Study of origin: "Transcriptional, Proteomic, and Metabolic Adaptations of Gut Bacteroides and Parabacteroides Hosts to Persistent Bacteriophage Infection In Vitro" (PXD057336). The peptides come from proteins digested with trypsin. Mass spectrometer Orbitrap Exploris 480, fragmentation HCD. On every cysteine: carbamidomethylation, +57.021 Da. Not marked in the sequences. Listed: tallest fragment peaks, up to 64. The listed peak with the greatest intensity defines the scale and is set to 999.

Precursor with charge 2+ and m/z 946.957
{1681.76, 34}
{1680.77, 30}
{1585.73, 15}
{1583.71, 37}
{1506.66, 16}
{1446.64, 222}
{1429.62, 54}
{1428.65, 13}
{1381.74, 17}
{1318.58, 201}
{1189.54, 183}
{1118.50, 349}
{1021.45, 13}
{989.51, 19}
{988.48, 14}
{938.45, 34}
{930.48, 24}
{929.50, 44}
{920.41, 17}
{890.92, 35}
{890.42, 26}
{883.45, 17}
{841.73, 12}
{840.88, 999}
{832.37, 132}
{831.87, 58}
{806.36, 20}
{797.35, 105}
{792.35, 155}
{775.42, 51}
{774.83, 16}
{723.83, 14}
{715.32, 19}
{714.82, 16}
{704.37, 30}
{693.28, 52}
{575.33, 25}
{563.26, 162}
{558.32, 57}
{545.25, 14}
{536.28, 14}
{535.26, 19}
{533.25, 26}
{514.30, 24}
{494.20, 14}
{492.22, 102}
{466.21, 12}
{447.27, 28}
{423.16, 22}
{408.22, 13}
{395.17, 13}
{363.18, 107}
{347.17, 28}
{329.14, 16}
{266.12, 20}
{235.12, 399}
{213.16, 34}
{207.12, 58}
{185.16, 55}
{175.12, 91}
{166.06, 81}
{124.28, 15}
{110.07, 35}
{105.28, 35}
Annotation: 175.12: y1+ +R; 347.17: y3+ +GD; 533.25: y4+ +W; 693.28: y5+ +C; 806.36: y6+ +I; 920.41: y7+ +N; 1021.45: y8+ +T; 1118.50: y9+ +P; 1189.54: y10+ +A; 1318.58: y11+ +E; 1446.64: y12+ +Q; 723.83: y12++; 1583.71: y13+ +H; 792.35: y13++; 1680.77: y14+ +P; 840.88: y14++; 890.42: y15++ +V; 213.16: b2+ +LV; 447.27: b4+ +PH; 575.33: b5+ +Q; 704.37: b6+ +E; 775.42: b7+ +A; 1429.62: y12-NH3+; 714.82: y12-H2O++; 831.87: y14-H2O++; 832.37: y14-NH3++; 185.16: a2+; 207.12: int PH-CO; 235.12: int PH; 266.12: int HQ; 329.14: int QEA; 363.18: int PHQ; 395.17: int HQE; 466.21: int HQEA; 492.22: int PHQE; 563.26: int PHQEA; 110.07: immonium H; 715.32: y12-H2O++ M+1; 890.92: y15++ M+1; 1681.76: y14+ M+1
Ranked matches:
- LVPHQEAPTNICWGDR (almost certain, 99%)
Explained intensity: 86%; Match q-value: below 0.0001; Observed mass: 1891.899 Da; Order taken from the database: G14-D15